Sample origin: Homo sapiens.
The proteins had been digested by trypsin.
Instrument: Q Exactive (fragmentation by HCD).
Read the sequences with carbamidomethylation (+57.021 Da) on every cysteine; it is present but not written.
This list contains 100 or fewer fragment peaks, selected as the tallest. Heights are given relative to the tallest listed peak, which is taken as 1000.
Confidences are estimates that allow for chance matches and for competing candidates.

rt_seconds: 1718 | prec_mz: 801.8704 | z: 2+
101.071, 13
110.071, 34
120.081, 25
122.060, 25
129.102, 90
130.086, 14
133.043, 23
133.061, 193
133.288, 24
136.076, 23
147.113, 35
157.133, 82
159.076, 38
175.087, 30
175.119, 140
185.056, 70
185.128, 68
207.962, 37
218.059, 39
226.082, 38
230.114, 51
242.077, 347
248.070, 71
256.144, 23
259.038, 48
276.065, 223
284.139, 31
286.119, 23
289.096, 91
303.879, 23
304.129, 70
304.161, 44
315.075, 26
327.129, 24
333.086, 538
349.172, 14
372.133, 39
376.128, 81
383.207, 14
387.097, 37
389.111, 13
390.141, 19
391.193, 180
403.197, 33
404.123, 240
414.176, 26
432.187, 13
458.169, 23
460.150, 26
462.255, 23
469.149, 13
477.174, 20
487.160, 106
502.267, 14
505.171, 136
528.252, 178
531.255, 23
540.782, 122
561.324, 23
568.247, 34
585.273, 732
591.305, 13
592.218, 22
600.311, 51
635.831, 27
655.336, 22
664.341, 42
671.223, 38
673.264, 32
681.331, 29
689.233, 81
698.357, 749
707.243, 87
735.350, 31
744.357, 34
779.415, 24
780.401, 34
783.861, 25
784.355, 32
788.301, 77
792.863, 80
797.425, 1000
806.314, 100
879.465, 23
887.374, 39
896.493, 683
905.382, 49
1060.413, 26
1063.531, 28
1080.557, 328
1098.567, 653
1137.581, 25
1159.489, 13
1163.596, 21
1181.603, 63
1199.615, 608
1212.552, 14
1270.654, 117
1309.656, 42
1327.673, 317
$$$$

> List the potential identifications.
DCGATW[+15.9949]VVLGHSER
Estimated probability: 0.90
Other contenders: -

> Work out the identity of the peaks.
y1 175.119; y2 304.161; y3 391.193; y4 528.252; y5 585.273; y6 698.357; y7 797.425; y8 896.493; y9 1098.567; y10 1199.615; y10^2 600.311; y11 1270.654; y11^2 635.831; y12 1327.673; y12^2 664.341; y13^2 744.357; b2 276.065; b3 333.086; b4 404.123; b5 505.171; b6 707.243; b7 806.314; b8 905.382; b11 1212.552; y5-17 568.247; y6-17 681.331; y7-18 779.415; y7-17 780.401; y8-17 879.465; y9-18 1080.557; y9-18^2 540.782; y10-18 1181.603; y10-18^2 591.305; y12-18 1309.656; y12-18^2 655.336; y13-18^2 735.350; b3-18 315.075; b5-18 487.160; b6-18 689.233; b7-18 788.301; b8-18 887.374; a2 248.070; a4 376.128; a5 477.174; precursor-18^2 792.863; internal-CG 218.059; internal-GAT 230.114; internal-TW[+15.9949]-18 286.119; internal-CGA 289.096; internal-TW[+15.9949] 304.129; internal-CGAT 390.141; internal-TW[+15.9949]V 403.197; internal-GATW[+15.9949] 432.187; internal-TW[+15.9949]VV 502.267; immonium H 110.071; immonium C(cam) 133.043

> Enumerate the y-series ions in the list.
y1, y2, y3, y4, y5, y6, y7, y8, y9, y10, y11, y12 and y13.

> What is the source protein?
Triosephosphate isomerase (TPI1, P60174), residues 86 to 99.

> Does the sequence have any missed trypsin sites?
No.

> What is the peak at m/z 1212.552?
The peak at m/z 1212.552 is b11: the first 11 residues (DCGATWVVLGH), charge 1+.